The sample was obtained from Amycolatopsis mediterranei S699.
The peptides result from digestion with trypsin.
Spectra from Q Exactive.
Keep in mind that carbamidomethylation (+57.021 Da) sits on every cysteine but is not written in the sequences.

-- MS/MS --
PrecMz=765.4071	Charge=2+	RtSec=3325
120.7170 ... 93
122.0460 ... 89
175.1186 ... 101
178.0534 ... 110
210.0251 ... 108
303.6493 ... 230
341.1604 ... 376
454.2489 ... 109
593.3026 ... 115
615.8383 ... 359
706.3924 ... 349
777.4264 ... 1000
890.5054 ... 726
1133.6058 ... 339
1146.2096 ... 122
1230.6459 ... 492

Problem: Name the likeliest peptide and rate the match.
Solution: LGEPGWIALAEFAR 0.99

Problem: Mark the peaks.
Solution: 175.1186 (y1) | 341.1604 (internal PGW) | 593.3026 (y5) | 615.8383 (y11++) | 706.3924 (y6) | 777.4264 (y7) | 890.5054 (y8) | 1133.6058 (y10) | 1230.6459 (y11)

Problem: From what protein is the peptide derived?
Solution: XRE family transcriptional regulator (RAM_00095, A0A9R0U489), residues 181 to 194.

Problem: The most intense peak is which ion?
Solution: mz=777.4264; ion=y7; description=the last 7 residues (ALAEFAR), charge 1+